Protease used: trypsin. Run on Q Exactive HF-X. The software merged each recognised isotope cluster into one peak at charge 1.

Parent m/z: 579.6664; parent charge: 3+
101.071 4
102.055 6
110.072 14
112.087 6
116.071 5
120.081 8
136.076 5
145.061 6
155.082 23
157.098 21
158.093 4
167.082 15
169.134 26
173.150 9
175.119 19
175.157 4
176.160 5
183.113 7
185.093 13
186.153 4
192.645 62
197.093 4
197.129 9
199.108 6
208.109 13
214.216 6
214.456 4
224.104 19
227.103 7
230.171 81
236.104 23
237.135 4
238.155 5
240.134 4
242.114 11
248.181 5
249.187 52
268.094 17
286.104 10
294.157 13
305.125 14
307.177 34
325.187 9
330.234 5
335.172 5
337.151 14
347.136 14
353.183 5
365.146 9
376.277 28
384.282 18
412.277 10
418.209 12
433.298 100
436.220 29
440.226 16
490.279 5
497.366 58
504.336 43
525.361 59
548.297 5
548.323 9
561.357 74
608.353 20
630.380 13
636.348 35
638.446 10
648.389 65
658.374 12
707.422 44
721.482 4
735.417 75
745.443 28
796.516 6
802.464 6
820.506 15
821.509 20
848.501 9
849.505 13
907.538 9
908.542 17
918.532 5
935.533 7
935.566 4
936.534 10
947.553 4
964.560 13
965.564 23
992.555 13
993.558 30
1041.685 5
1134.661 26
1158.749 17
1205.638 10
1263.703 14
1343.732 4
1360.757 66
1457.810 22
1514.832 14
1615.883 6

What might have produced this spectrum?
[+42.0106]-SGPRPVVLSGPSGAGK[+229.1629] [0.99]

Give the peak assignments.
376.277 is y1, 433.298 is y2, 504.336 is y3, 561.357 is y4, 648.389 is y5, 745.443 is y6, 802.464 is y7, 440.226 is b4, 636.348 is b6, 735.417 is b7, 848.501 is b8, 935.533 is b9, 992.555 is b10, 630.380 is y5-H2O, 102.055 is a1, 608.353 is a6, 707.422 is a7, 820.506 is a8, 907.538 is a9, 964.560 is a10, 224.104 is int SGP-H2O, 242.114 is int SGP, 112.087 is imm. R-NH3, 230.171 is whole tag

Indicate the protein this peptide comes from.
Guanylate kinase (GUK1, Q16774), residues 2 to 17.

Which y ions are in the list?
y1, y2, y3, y4, y5, y6 and y7.

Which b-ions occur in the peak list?
b4, b6, b7, b8, b9 and b10.

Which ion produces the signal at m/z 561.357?
Peak at m/z 561.357, assigned y4: the last 4 residues (GAGK), charge 1+.